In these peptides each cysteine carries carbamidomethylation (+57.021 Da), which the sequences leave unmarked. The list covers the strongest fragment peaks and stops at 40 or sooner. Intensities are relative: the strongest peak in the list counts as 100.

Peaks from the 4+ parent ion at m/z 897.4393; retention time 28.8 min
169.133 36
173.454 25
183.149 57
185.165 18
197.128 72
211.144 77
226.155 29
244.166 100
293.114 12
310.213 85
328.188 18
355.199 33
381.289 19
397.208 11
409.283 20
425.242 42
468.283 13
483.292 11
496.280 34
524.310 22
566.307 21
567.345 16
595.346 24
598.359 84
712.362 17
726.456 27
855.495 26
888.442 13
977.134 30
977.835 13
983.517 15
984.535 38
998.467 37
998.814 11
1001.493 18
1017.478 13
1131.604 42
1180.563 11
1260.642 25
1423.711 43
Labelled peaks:
| m/z | ion |
|---|---|
| 169.133 | a(2) |
| 183.149 | int PL-CO |
| 197.128 | b(2) |
| 211.144 | int PL |
| 226.155 | y(2)-H2O |
| 244.166 | y(2) |
| 293.114 | int YE |
| 310.213 | b(3) |
| 328.188 | int LVD |
| 355.199 | y(3)-H2O |
| 381.289 | a(4) |
| 409.283 | b(4) |
| 425.242 | int PLVD |
| 483.292 | y(4)-H2O |
| 496.280 | int PLVDA |
| 524.310 | b(5) |
| 566.307 | y(9)++ |
| 595.346 | b(6) |
| 598.359 | y(5) |
| 712.362 | y(11)++ |
| 726.456 | y(6) |
| 855.495 | y(7) |
| 983.517 | b(10) |
| 984.535 | y(8) |
| 1017.478 | b(19)-NH3++ |
| 1131.604 | y(9) |
| 1260.642 | y(10) |
| 1423.711 | y(11) |
Likeliest peptide: VPLVDAPSFGIM(ox)NTKDDM(ox)SIYEFEEKPKEPK (high, 90%)
PTMs: oxidation on M12 and oxidation on M18
Precursor error: +0.6 ppm
Backbone bonds with an ion: 14 of 30
Source protein: Glucose-1-phosphate adenylyltransferase (glgC, Q8RF63)
Neutral mass: 3585.728 Da
Residues whose order the peaks leave open: V1-P2, P7-G10, I11-I20, P27-E29, P30-K31

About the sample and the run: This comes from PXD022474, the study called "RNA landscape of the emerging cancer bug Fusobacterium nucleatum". Species: Fusobacterium nucleatum subsp. nucleatum ATCC 23726. Recorded for this sample: strain: ATCC 23726. The peptides result from digestion with trypsin. Instrument used: Orbitrap Fusion. Fragmentation used: HCD.